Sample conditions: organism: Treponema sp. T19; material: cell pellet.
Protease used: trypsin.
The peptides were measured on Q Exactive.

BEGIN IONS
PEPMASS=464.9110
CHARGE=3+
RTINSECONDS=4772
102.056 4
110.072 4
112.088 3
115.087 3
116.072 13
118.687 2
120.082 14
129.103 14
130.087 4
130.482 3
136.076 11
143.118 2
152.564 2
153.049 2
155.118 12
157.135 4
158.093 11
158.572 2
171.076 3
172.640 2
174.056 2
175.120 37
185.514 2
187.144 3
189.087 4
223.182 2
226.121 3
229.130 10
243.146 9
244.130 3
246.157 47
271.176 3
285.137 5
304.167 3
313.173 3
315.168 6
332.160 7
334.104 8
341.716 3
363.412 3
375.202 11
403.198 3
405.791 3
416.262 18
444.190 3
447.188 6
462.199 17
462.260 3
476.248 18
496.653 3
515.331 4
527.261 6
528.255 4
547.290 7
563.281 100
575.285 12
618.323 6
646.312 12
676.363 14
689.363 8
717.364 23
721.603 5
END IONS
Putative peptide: KDW[+31.9898]LAALSTEAR (very likely)
Calculated mass: 1391.7045 Da; Error: +4.8 ppm; Explained intensity: 65%; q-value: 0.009; Neutral mass: 1391.711 Da; Stretches of unproven order: K1-D2
Ions assigned:
102.056 → E immonium
112.088 → R-NH3 immonium
158.093 → y1-NH3
171.076 → internal ST-H2O
175.120 → y1
189.087 → internal ST
226.121 → b2-H2O
229.130 → y2-NH3
244.130 → b2
246.157 → y2
304.167 → internal W[+31.9898]L-CO
332.160 → internal W[+31.9898]L
334.104 → internal DW[+31.9898]
375.202 → y3
403.198 → internal W[+31.9898]LA
444.190 → b3-H2O
447.188 → internal DW[+31.9898]L
462.199 → b3
476.248 → y4
547.290 → a4
563.281 → y5
575.285 → b4
676.363 → y6
689.363 → a6
717.364 → b6